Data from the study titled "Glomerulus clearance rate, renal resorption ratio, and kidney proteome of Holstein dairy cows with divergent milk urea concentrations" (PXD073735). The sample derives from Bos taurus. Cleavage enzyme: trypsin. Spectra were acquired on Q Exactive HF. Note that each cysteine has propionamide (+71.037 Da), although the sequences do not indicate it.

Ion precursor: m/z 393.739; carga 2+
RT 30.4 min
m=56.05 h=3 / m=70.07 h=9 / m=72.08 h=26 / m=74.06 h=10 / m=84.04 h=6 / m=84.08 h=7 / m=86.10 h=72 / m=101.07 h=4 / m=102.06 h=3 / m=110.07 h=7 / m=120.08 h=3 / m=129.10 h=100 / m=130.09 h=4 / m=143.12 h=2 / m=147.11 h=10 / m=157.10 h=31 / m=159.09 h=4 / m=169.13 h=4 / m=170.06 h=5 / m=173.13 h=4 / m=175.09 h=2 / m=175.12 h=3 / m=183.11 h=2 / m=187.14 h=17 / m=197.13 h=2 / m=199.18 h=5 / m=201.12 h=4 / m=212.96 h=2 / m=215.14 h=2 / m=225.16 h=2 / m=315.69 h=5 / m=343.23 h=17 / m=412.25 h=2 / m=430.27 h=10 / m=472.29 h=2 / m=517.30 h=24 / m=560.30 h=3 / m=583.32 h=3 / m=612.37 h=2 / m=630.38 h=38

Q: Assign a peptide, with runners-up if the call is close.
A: GVLSSPVK
Posterior probability: 0.99

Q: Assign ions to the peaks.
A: 129.10 [a2]; 86.10 [L/I immonium]; 630.38 [y6]; 157.10 [b2]; 72.08 [V immonium]; 517.30 [y5]; 343.23 [y3]; 147.11 [y1]; 430.27 [y4]; 70.07 [P immonium]; 84.08 [K-NH3 immonium]; 315.69 [y6^2]; 173.13 [internal-LS-CO]; 130.09 [y1-NH3]; 201.12 [internal-LS]; 169.13 [internal-PV-CO]; 197.13 [internal-PV]; 612.37 [y6-H2O]; 183.11 [internal-LS-H2O]; 412.25 [y4-H2O]

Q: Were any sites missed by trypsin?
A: No missed sites.

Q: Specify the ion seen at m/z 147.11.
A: Ion y1 is the peak at m/z 147.11: the last residue (K), charge 1+.

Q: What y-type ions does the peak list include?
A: y1, y3, y4, y5 and y6.

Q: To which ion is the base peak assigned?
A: The signal at m/z 129.10 is annotated a2: the first 2 residues (GV), charge 1+, minus CO.